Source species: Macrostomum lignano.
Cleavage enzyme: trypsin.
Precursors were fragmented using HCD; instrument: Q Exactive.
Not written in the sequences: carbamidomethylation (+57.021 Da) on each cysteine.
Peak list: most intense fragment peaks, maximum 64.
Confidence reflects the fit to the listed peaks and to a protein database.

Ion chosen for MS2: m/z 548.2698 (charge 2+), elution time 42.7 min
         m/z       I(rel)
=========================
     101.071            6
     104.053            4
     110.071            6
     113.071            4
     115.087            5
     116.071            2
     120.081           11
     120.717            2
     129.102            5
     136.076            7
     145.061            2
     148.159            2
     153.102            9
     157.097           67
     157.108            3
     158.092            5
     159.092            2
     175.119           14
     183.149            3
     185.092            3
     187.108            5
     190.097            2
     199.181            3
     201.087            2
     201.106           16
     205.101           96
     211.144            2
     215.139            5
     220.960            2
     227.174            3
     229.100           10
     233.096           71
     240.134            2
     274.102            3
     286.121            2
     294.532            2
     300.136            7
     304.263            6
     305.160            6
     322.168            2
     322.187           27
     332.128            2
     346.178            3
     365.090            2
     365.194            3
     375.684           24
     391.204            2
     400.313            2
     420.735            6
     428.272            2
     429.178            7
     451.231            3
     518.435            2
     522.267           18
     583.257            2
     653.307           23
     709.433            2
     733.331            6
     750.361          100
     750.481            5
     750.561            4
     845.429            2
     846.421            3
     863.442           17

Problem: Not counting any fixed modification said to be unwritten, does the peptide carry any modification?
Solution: None.

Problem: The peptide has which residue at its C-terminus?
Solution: R (arginine).

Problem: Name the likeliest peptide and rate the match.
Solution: TMLPMAEFR
Est. probability: 0.99

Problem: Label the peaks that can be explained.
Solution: 175.119 y1, 322.187 y2, 451.231 y3, 522.267 y4, 653.307 y5, 750.361 y6, 375.684 y6++, 863.442 y7, 233.096 b2, 346.178 b3, 157.108 y1-H2O, 158.092 y1-NH3, 305.160 y2-NH3, 733.331 y6-NH3, 845.429 y7-H2O, 846.421 y7-NH3, 205.101 a2, 183.149 int LP-CO, 201.087 int AE, 201.106 int PM-CO, 211.144 int LP, 229.100 int PM, 300.136 int PMA, 332.128 int MAE, 429.178 int PMAE, 104.053 imm(M), 120.081 imm(F)

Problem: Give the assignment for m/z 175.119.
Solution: The signal at m/z 175.119 corresponds to y1, namely the last residue (R), charge 1+.